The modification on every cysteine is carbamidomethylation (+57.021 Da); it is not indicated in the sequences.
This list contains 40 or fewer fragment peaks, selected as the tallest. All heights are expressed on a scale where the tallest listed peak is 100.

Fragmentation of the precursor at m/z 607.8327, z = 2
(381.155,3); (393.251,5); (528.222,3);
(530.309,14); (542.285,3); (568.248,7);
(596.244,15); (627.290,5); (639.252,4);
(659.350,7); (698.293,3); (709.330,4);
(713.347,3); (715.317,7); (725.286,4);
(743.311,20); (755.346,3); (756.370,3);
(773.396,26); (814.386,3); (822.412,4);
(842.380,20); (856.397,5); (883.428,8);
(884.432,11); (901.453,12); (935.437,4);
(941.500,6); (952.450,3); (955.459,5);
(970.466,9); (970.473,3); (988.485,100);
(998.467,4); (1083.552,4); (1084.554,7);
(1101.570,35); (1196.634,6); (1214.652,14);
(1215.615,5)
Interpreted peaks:
393.25 y3 +FVK
530.31 y4 +H
659.35 y5 +E
773.40 y6 +N
901.45 y7 +Q
988.49 y8 +S
1101.57 y9 +L
822.41 b7
756.37 y6-NH3
884.43 y7-NH3
970.47 y8-H2O
1083.55 y9-H2O
1084.55 y9-NH3
542.29 y9-H2O^2
952.45 b8-NH3
1214.65 parent
381.16 internal-NEH
528.22 internal-NEHF
Leading candidate: ILSQNEHFVK (confidence 0.99)
Modified residues: none | Theoretical neutral mass: 1213.6455 Da | Share of listed intensity explained: 63% | Bonds covered: 7 of 9 | Observed mass: 1213.651 Da

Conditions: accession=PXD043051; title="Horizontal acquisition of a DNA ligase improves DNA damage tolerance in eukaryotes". The sample under study is from Adineta vaga. The protein sample was treated with trypsin for digestion. The mass spectrometer used for acquisition was timsTOF Pro.